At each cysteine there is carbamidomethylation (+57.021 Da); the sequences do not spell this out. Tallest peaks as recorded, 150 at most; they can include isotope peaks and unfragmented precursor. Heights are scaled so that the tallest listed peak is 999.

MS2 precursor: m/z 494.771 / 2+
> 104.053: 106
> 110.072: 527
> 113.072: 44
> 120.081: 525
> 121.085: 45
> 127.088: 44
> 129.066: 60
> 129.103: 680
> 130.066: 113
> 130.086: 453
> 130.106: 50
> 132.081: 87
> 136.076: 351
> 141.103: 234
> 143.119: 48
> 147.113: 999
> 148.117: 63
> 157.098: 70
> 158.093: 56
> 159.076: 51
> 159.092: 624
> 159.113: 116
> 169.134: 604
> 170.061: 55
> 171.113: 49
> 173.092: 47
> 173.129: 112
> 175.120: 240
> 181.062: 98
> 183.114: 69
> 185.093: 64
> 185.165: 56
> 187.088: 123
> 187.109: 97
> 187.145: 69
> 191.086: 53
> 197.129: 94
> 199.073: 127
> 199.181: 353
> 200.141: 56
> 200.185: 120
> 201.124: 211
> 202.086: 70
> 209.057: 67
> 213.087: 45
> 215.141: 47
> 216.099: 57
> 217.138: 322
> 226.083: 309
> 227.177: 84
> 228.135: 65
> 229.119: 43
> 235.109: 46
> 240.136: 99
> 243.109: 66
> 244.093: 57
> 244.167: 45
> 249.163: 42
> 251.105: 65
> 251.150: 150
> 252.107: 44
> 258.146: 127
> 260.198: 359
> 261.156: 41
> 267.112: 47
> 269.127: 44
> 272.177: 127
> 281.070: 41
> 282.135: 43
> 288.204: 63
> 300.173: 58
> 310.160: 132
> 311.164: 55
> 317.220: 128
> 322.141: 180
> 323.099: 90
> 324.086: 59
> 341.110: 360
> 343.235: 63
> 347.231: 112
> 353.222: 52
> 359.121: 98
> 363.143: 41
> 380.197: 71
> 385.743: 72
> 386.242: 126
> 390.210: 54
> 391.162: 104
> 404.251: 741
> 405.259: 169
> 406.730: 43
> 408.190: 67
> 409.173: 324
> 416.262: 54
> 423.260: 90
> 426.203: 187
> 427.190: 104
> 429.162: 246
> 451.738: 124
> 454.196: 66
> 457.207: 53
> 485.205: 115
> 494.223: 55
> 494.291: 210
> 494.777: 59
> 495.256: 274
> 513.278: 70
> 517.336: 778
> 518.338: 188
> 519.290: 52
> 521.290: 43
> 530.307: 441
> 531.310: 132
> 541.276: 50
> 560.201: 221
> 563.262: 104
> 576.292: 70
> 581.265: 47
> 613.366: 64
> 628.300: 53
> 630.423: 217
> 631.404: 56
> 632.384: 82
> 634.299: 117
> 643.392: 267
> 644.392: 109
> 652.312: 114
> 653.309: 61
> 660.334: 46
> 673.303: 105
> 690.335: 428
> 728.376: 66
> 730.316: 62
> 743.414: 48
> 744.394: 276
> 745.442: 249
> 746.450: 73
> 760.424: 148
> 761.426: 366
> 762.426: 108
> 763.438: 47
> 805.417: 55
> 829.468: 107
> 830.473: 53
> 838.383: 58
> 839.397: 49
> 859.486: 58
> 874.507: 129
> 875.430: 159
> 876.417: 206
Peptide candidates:
#1 ENDIIGSLK - high, 99%
PTMs: none
Elemental formula: C42H73N11O16
Theoretical neutral mass: 987.5237 Da
Share of listed intensity explained: 30%
Backbone bonds with an ion: 8 of 8
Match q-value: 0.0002
Measured neutral mass: 987.527 Da
Order not shown by the fragments: none
Fragment annotation: 147.113 is y1, 260.198 is y2, 347.231 is y3, 404.251 is y4, 517.336 is y5, 630.423 is y6, 745.442 is y7, 859.486 is y8, 244.093 is b2, 359.121 is b3, 129.103 is y1-H2O, 130.086 is y1-NH3, 386.242 is y4-H2O, 226.083 is b2-H2O, 341.110 is b3-H2O, 454.196 is b4-H2O, 216.099 is a2, 240.136 is int. IGS-H2O, 258.146 is int. IGS, 130.106 is y1-H2O 13C, 148.117 is y1 13C, 405.259 is y4 13C, 518.338 is y5 13C, 746.450 is y7 13C
Probably mixed in: IWNWQSR [z=2] - 175.120 is y1, 300.173 is b2, 390.210 is y3, 576.292 is y4, 690.335 is y5, 876.417 is y6

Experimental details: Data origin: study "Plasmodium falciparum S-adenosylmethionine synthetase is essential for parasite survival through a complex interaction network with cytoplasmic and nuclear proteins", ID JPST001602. The proteins underwent trypsin digestion. Fragmentation type: HCD.